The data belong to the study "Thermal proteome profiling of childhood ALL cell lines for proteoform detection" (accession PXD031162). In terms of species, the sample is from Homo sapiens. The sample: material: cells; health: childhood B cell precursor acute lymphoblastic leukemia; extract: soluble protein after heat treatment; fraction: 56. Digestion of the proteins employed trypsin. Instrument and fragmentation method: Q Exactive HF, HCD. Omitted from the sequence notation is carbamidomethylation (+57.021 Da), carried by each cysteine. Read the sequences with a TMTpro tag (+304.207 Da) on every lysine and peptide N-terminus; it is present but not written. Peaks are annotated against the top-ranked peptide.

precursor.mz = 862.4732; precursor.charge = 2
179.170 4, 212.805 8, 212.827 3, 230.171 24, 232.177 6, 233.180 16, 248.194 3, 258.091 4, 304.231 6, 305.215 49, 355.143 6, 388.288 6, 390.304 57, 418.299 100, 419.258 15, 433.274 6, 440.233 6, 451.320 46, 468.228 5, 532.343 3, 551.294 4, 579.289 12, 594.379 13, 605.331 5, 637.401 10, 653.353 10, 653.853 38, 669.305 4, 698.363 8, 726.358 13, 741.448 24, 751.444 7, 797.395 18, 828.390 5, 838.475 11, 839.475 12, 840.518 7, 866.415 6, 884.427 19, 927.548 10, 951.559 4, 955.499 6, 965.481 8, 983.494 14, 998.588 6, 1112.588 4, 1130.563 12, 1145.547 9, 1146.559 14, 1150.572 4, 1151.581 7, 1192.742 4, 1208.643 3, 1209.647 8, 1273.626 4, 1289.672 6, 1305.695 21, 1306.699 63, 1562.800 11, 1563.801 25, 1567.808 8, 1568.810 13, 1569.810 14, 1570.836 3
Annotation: 451.32 y1 +K; 594.38 y2 +E[+14.0157]; 741.45 y3 +F; 840.52 y4 +V; 927.55 y5 +S; 998.59 y6 +A; 1305.70 y8 +CF; 419.26 b1 +N; 579.29 b2 +C; 726.36 b3 +F; 797.40 b4 +A; 884.43 b5 +S; 983.49 b6 +V; 1130.56 b7 +F; 1273.63 b8 +E[+14.0157]; 866.42 b5-18; 965.48 b6-18; 551.29 a2; 698.36 a3; 955.50 a6; 305.22 cleaved tag
Sequence: NCFASVFE[+14.0157]K 90%
Mods: methylation on E8; Chemical formula: C66[13C]14H124N14[15N]4O21S; Precursor error: +3.4 ppm; Matched intensity: 36%; Neutral mass: 1722.932 Da; Stretches of unproven order: none